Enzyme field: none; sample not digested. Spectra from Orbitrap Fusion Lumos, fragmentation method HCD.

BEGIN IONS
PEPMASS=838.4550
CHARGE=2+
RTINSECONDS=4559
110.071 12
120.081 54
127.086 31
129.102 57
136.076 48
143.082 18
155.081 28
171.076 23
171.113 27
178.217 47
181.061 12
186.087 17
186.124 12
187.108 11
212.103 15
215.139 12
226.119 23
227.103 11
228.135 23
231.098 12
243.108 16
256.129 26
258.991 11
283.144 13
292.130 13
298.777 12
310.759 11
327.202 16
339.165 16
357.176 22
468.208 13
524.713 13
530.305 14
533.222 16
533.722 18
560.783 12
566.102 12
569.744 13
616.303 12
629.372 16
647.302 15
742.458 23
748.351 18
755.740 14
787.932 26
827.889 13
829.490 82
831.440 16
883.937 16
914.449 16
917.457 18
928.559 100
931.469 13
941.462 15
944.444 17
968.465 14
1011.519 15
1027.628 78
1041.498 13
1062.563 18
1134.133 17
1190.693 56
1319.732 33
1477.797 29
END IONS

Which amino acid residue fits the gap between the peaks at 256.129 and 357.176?
The interval measures 101.047 and matches threonine (T), residue mass 101.048.

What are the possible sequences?
TPGTEYVVSIVALNGR (confidence 99%)

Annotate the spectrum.
127.086 → internal-PG-CO
136.076 → imm. Y
155.081 → internal-PG
171.113 → a2
187.108 → internal-VS
228.135 → a3
231.098 → internal-TE
256.129 → b3
339.165 → b4-H2O
357.176 → b4
468.208 → b5-H2O
530.305 → y5
629.372 → y6
647.302 → internal-PGTEYV
742.458 → y7
748.351 → b7
787.932 → y15(2+)
829.490 → y8
928.559 → y9
1027.628 → y10
1190.693 → y11
1319.732 → y12
1477.797 → y14

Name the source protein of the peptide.
Fibronectin (FN1, P02751), residues 1510 to 1525.

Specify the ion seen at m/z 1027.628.
Peak at m/z 1027.628, assigned y10: the last 10 residues (VVSIVALNGR), charge 1+.

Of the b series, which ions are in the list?
b3, b4 and b7.